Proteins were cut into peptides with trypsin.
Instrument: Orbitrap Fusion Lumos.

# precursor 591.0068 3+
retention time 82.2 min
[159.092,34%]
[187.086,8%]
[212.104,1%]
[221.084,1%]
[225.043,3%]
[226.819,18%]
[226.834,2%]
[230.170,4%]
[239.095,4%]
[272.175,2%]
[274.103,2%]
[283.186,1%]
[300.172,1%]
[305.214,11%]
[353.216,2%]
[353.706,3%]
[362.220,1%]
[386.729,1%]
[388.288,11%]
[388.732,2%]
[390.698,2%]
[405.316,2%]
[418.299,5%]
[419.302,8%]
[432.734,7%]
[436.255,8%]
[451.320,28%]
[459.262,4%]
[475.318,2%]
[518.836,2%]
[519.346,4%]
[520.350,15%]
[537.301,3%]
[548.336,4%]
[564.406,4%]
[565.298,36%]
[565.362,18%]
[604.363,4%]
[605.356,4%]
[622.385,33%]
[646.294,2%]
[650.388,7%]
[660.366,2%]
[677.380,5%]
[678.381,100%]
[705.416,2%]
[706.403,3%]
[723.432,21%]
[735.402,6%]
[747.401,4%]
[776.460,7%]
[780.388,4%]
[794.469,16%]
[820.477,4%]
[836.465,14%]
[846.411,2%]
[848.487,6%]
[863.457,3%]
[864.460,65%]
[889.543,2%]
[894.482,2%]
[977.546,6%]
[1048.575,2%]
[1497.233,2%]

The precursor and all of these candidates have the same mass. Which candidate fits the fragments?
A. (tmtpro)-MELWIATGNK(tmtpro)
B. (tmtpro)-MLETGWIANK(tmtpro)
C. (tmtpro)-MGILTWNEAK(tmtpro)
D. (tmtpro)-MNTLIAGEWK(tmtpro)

Answer: A
Looking at matched b and y ions, we get 13 for A, 6 for B, 3 for C and 2 for D.

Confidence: very strong, 99%
What each peak is:
159.092  W immonium
272.175  internal-LW-CO
283.186  y2++
300.172  internal-LW
305.214  tag ion
353.216  y4-H2O++
353.706  y4-NH3++
362.220  y4++
388.732  y5-H2O++
436.255  b1
451.320  y1
537.301  a2
548.336  y2-NH3
565.298  b2
565.362  y2
605.356  y3-NH3
622.385  y3
650.388  a3
660.366  b3-H2O
678.381  b3
705.416  y4-H2O
706.403  y4-NH3
723.432  y4
776.460  y5-H2O
794.469  y5
836.465  a4
864.460  b4
889.543  y6-H2O
977.546  b5
1048.575  b6